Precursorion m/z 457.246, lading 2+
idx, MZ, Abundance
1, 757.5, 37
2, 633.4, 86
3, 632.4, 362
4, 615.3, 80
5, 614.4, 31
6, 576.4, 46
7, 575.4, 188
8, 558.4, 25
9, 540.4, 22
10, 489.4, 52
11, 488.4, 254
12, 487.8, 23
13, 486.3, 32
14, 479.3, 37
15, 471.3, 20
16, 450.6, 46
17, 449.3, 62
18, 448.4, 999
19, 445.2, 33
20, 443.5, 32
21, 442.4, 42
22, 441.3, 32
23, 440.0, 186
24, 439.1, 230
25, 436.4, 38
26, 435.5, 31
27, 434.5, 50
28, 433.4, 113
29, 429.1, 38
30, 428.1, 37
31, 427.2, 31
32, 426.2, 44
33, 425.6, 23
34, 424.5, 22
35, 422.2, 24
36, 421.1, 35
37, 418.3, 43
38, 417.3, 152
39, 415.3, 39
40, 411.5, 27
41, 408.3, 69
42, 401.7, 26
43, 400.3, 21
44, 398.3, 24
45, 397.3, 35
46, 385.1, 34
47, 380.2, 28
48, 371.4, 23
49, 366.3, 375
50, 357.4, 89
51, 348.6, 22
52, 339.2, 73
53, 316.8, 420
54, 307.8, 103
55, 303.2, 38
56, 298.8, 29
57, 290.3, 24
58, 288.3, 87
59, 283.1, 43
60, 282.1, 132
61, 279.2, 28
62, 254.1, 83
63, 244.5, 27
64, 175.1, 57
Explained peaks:
- y1 +R, 175.1
- y2 +K, 303.2
- y3 +N, 417.3
- y4 +A, 488.4
- y5 +S, 575.4
- y5²⁺, 288.3
- y6 +G, 632.4
- y6²⁺, 316.8
- y7²⁺ +V, 366.3
- b3 +(-17.03)-QAV, 282.1
- b4 +G, 339.2
- b5 +S, 426.2
- y3-NH3, 400.3
- y4-NH3, 471.3
- y5-NH3, 558.4
- y6-H2O, 614.4
- y6-NH3, 615.3
- y6-H2O²⁺, 307.8
- y7-H2O²⁺, 357.4
- b5-H2O, 408.3
- b6-H2O, 479.3
- a3, 254.1
- prec-H2O²⁺, 448.4
- y3 isotope, 418.3
- y4 isotope, 489.4
- y5 isotope, 576.4
- y6 isotope, 633.4
Suggested sequence: (-17.03)-QAVGSANKR
Confidence: 99%
Modified residues: cyclisation to pyroglutamate on the N-terminus | Chemical formula: C37H64N14O13 | Calculated monoisotopic mass: 912.4777 Da | Bond coverage: 7 of 8 | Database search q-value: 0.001 | Neutral mass: 912.477 Da | Residues whose order the peaks leave open: Q1-A2

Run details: The proteins underwent trypsin digestion. Spectra were recorded on LTQ Orbitrap Velos using CID fragmentation. Expect fragment mass errors of up to 0.5 m/z.